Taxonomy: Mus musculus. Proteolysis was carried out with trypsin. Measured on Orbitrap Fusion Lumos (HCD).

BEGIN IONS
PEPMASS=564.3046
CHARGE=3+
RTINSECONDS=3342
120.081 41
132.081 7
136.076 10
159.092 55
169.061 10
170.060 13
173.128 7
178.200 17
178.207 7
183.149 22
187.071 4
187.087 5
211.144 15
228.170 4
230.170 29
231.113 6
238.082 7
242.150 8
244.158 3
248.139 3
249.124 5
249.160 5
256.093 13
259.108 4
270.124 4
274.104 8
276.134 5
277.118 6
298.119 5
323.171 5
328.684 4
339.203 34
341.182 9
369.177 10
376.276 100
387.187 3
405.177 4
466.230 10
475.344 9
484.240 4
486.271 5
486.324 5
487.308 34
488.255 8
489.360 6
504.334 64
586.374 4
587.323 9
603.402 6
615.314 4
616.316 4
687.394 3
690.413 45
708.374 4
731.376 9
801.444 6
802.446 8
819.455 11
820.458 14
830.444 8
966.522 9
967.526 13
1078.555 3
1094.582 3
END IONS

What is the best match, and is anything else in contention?
EGSLPLQFEWQK[TMT6plex]
Match confidence: confident

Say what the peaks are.
120.081 imm F; 159.092 imm W; 169.061 b2-H2O; 183.149 internal LP-CO; 187.071 b2; 211.144 internal LP; 230.170 cleaved tag; 242.150 internal LQ; 244.158 y2-NH3^2; 248.139 internal QF-CO; 249.124 internal FE-CO; 256.093 b3-H2O; 259.108 internal FE-H2O; 274.104 b3; 276.134 internal QF; 277.118 internal FE; 339.203 internal PLQ; 369.177 b4-H2O; 376.276 y1; 387.187 b4; 405.177 internal QFE; 466.230 b5-H2O; 484.240 b5; 486.271 internal PLQF; 486.324 y2-H2O; 487.308 y2-NH3; 504.334 y2; 615.314 internal PLQFE; 690.413 y3; 801.444 y4-H2O; 819.455 y4; 966.522 y5; 1094.582 y6

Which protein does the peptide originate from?
Coxsackievirus and adenovirus receptor homolog (Cxadr, P97792), residues 166 to 177.

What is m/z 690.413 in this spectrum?
Ion y3 is the peak at m/z 690.413: the last 3 residues (WQK), charge 1+.

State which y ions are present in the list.
y1, y2, y3, y4, y5 and y6.